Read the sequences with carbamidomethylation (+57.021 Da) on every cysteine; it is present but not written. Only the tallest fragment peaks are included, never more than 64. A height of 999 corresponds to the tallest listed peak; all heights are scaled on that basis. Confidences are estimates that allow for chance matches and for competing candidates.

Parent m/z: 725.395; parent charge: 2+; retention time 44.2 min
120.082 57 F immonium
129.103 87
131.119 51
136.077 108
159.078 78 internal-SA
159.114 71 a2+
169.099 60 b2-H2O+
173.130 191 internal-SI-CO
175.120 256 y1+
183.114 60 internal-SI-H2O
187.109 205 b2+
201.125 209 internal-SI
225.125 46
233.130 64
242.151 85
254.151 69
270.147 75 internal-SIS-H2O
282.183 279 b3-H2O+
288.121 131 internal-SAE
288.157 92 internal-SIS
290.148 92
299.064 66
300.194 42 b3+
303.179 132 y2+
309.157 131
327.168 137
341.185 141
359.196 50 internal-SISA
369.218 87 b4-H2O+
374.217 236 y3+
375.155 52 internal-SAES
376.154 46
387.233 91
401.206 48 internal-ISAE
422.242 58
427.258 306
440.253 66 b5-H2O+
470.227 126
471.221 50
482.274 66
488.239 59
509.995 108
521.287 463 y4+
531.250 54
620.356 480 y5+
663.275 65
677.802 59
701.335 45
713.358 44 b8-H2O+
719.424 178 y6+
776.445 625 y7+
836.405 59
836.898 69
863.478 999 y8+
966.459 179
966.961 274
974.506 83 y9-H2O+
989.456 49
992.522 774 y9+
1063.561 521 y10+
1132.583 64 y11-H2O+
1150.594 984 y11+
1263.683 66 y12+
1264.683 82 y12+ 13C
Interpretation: VSISAESGVVFAQR (near certain)
Protein's organism: Homo sapiens

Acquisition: Taxon: Homo sapiens. Fragmentation was carried out by HCD.